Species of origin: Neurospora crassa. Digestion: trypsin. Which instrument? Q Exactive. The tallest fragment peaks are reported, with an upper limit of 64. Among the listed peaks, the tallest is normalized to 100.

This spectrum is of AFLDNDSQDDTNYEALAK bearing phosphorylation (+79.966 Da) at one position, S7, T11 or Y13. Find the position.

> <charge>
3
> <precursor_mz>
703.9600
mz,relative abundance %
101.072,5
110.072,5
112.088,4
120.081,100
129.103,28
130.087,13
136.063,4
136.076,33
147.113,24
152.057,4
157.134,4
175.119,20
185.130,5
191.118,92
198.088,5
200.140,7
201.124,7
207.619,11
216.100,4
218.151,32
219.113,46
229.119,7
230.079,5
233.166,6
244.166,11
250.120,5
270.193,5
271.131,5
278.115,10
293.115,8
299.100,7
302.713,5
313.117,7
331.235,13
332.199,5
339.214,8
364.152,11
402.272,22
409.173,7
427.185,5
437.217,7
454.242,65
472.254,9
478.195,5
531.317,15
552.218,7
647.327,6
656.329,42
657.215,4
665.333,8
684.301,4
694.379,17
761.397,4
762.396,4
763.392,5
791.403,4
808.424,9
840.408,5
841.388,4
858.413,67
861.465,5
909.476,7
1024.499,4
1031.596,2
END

Agreement with y8 at 909.476 and y9 at 1024.499 is found for S7 but not for T11. The observation of y6 at 694.379, y7 at 808.424 and y8 at 909.476 is consistent with S7 and inconsistent with Y13. The peptide is AFLDNDS(ph)QDDTNYEALAK, with the modification on S7.

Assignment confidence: very high
Peak assignments: y1 147.113, y2 218.151, y3 331.235, y4 402.272, y5 531.317, y6 694.379, y7 808.424, y8 909.476, y9 1024.499, b2 219.113, b3 332.199, y1-H2O 129.103, y1-NH3 130.087, y2-H2O 200.140, y2-NH3 201.124, y7-NH3 791.403, a2 191.118, internal AL-CO 157.134, internal AL 185.130, internal TN-H2O 198.088, internal TN 216.100, internal LD 229.119, internal DN 230.079, internal NY-CO 250.120, internal NY 278.115, internal YE 293.115, internal YEA 364.152, internal NYEA 478.195, imm Q 101.072, imm F 120.081, imm Y 136.076